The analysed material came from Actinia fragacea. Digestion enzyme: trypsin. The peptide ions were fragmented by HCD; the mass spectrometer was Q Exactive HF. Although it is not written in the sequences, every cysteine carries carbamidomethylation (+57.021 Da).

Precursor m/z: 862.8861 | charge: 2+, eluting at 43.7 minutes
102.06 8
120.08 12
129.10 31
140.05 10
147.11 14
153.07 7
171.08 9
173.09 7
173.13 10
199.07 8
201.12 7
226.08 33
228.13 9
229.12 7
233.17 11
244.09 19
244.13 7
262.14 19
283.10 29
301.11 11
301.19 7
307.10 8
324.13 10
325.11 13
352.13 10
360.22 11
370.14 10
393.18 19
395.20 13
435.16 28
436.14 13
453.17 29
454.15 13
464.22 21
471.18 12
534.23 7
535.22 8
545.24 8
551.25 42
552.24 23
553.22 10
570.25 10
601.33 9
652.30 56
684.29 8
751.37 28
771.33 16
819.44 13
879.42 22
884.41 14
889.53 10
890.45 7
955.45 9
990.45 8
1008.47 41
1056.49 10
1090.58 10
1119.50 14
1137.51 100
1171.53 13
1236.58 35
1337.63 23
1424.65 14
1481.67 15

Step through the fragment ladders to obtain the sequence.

The precursor sits at m/z 862.8861 with charge 2+, so the neutral mass is 1723.758 Da.

y ions, from the C-terminus, starting at water plus a proton (19.018):
y1 147.11: +128.09 = K
y2 262.14: +115.03 = D
y? 551.25: +289.11 = an open gap
y? 652.30: +101.05 = T
y? 751.37: +99.07 = V
y? 879.42: +128.05 = Q
y? 1008.47: +129.05 = E
y? 1137.51: +129.04 = E
y? 1236.58: +99.07 = V
y? 1337.63: +101.05 = T
y? 1424.65: +87.02 = S
y? 1481.67: +57.02 = G
From the last y ion to the whole peptide (MH+): 243.09 = possibly D + Q, or E + N, or G + W (order not shown)

From the N-terminus, the b series, with one proton (1.007) as its origin:
b2 244.09: +243.08 = possibly D + Q, or E + N, or G + W (order not shown)
b3 301.11: +57.02 = G

Combined: {243.08}GSTVEEQVT{289.11}DK. These steps give only the mass of each gap.

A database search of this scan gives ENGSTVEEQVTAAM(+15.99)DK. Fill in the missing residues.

- EN: calculated 243.086, observed 243.08
- AAM(+15.99): calculated 289.110, observed 289.11
Its calculated mass is 1723.757 Da, and the precursor gives 1723.758.

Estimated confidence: almost certain, 99%
Identified fragments: 147.11: y1, 262.14: y2, 551.25: y5, 652.30: y6, 751.37: y7, 879.42: y8, 1008.47: y9, 1137.51: y10, 1236.58: y11, 1337.63: y12, 1424.65: y13, 1481.67: y14, 244.09: b2, 301.11: b3, 129.10: y1-H2O, 244.13: y2-H2O, 990.45: y9-H2O, 1119.50: y10-H2O, 226.08: b2-H2O, 283.10: b3-H2O, 370.14: b4-H2O, 471.18: b5-H2O, 570.25: b6-H2O, 102.06: a1, 173.09: internal TA, 173.13: internal TV-CO, 201.12: internal TV, 228.13: internal QV, 229.12: internal VE